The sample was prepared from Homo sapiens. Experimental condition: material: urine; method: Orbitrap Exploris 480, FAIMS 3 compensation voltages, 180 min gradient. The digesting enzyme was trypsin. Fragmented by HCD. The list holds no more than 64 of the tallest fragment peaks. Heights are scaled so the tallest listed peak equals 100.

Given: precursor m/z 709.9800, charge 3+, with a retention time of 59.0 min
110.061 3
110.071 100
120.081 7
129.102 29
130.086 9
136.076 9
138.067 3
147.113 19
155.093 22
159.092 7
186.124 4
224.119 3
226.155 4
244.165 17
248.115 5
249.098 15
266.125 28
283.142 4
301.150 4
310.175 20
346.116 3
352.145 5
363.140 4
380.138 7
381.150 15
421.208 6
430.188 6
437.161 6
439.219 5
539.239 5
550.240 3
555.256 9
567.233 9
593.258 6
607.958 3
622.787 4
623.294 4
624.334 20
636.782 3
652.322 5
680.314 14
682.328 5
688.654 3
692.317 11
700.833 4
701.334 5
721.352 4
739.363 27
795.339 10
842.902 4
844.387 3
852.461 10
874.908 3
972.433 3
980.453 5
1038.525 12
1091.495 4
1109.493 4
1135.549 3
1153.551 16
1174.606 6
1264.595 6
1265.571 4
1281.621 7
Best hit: C(+39.99)VHGIC(+57.02)EDLM(+15.99)REQAGEPK
Confidence in the match: 40%
Also possible: nothing close
Interpreted peaks: y1 = 147.11 | y2 = 244.17 | y10 = 1174.61 | y15²⁺ = 874.91 | b3 = 380.14 | b4 = 437.16 | b5 = 550.24 | y1-H2O = 129.10 | y1-NH3 = 130.09 | y2-H2O = 226.16 | y12-H2O²⁺ = 700.83 | y15-CH4SO²⁺ = 842.90 | a3 = 352.15 | immonium H = 110.07 | y12-H2O²⁺ iso1 = 701.33